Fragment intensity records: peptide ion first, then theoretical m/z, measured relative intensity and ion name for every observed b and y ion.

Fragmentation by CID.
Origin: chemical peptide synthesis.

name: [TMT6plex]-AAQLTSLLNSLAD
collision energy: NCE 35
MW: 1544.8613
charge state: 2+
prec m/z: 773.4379
mass/charge,intensity %,annotation
405.198,1,y4
500.303,2,b3
519.241,4,y5
613.387,5,b4
632.325,5,y6
714.435,8,b5
745.409,100,y7
801.467,3,b6
832.441,2,y8
914.551,9,b7
933.489,2,y9
1027.635,12,b8
1141.678,5,b9
1228.710,2,b10
//

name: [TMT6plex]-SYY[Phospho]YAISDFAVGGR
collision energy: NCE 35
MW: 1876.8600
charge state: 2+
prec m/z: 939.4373
mass/charge,intensity %,annotation
289.162,7,y3
317.202,6,b1
388.230,5,y4
459.267,8,y5
480.266,7,b2
496.762,1,y10++
578.293,1,y11++
606.336,100,y6
699.808,2,y12++
721.363,8,y7
723.295,12,b3
781.340,3,y13++
808.395,40,y8
886.359,21,b4
921.479,46,y9
957.396,23,b5
992.516,16,y10
1070.480,31,b6
1155.579,13,y11
1157.512,6,b7
1272.539,53,b8
1398.609,5,y12
1419.607,5,b9
1490.644,7,b10
1561.672,8,y13
1589.713,8,b11
1703.756,5,b13
//

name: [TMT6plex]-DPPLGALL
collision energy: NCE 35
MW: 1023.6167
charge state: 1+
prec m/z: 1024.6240
mass/charge,intensity %,annotation
345.197,9,b1
442.250,1,b2
583.381,3,y6
652.387,8,b4
680.434,100,y7
709.408,7,b5
780.445,21,b6
893.529,30,b7
//

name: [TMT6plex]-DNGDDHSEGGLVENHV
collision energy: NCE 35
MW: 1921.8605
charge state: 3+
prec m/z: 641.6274
mass/charge,intensity %,annotation
255.145,9,y2
345.197,9,b1
369.188,10,y3
442.191,31,b6++
459.240,8,b2
477.238,18,y9++
485.707,26,b7++
498.231,10,y4
516.262,3,b3
550.228,38,b8++
578.739,12,b9++
589.283,11,y11++
597.299,35,y5
607.250,42,b10++
631.289,63,b4
646.797,8,y12++
663.792,55,b11++
704.310,11,y13++
710.383,5,y6
713.326,42,b12++
746.315,54,b5
767.405,11,y7
777.847,60,b13++
789.843,5,y15++
824.426,34,y8
834.869,100,b14++
883.374,12,b6
903.398,3,b15++
953.469,20,y9
970.406,1,b7
1040.501,26,y10
1099.449,2,b8
//

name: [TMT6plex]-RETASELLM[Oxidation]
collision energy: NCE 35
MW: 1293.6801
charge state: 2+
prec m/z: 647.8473
mass/charge,intensity %,annotation
279.137,1,y2
452.240,8,b6++
508.782,17,b7++
515.314,1,b2
565.324,30,b8++
616.362,100,b3
903.473,3,b6
1016.557,6,b7
1129.641,5,b8
//

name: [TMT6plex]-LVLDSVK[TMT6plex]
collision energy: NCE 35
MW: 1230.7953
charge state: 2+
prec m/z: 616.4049
mass/charge,intensity %,annotation
343.254,33,b1
376.276,24,y1
442.323,34,b2
475.344,7,y2
555.407,18,b3
562.376,100,y3
670.434,96,b4
677.403,26,y4
757.466,11,b5
790.487,42,y5
856.534,9,b6
889.556,41,y6
//

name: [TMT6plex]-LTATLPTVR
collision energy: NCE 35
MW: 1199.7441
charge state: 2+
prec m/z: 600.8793
mass/charge,intensity %,annotation
175.119,9,y1
274.187,3,y2
343.254,32,b1
343.713,1,y6++
375.235,1,y3
444.302,15,b2
472.288,19,y4
515.339,14,b3
585.372,13,y5
616.387,31,b4
686.420,21,y6
729.471,78,b5
757.457,27,y7
826.524,2,b6
858.504,100,y8
927.571,20,b7
1026.640,16,b8
//

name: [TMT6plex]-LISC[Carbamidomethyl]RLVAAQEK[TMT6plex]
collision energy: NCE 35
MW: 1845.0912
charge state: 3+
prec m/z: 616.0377
mass/charge,intensity %,annotation
188.642,2,y1++
317.192,2,y3++
343.254,22,b1
352.711,1,y4++
376.276,50,y1
388.229,1,y5++
430.255,34,b5++
456.338,24,b2
486.797,7,b6++
505.318,31,y2
536.331,17,b7++
543.370,14,b3
572.356,24,y8++
607.368,16,b9++
633.377,25,y3
671.397,23,b10++
695.887,34,y10++
703.401,8,b4
704.414,33,y4
735.919,39,b11++
752.429,100,y11++
775.451,42,y5
874.520,10,y6
972.586,2,b6
987.604,14,y7
1071.655,6,b7
1142.692,4,b8
1143.705,2,y8
1213.729,3,b9
1341.787,2,b10
1470.830,2,b11
//

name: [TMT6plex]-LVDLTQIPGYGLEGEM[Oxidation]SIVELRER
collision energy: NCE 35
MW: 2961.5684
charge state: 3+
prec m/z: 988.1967
mass/charge,intensity %,annotation
557.350,83,b3
573.347,17,y4
667.840,17,y11++
670.434,17,b4
899.540,50,b6
975.983,17,y17++
1012.624,83,b7
1147.078,17,y20++
1203.620,100,y21++
1261.134,33,y22++
1310.668,33,y23++
1394.736,33,b23++
//

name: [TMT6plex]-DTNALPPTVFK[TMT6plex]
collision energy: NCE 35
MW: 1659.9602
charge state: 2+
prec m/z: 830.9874
mass/charge,intensity %,annotation
345.197,3,b1
376.276,5,y1
446.245,2,b2
459.287,2,y6++
523.344,9,y2
560.288,7,b3
622.413,3,y3
631.325,34,b4
723.460,3,y4
744.409,81,b5
820.513,5,y5
841.462,1,b6
917.566,100,y6
1030.650,7,y7
1101.687,2,y8
1138.631,2,b9
1215.730,1,y9
1285.699,1,b10
1316.778,2,y10
//

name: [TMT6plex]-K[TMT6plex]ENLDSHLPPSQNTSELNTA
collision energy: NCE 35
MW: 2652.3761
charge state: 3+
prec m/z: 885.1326
mass/charge,intensity %,annotation
529.816,23,b5++
573.332,3,b6++
634.304,1,y6
641.861,53,b7++
698.403,100,b8++
716.471,1,b2
735.352,1,y7
746.930,7,b9++
754.871,2,y14++
795.456,3,b10++
830.514,2,b3
838.972,3,b11++
849.395,26,y8
855.900,17,y16++
903.002,4,b12++
960.023,3,b13++
977.453,1,y9
1010.547,3,b14++
1054.063,2,b15++
1058.625,4,b5
1118.584,17,b16++
1145.657,2,b6
1161.538,3,y11
1175.126,22,b17++
1232.148,9,b18++
1258.591,31,y12
1282.716,1,b7
1371.675,1,y13
1395.800,7,b8
1595.766,3,y15
//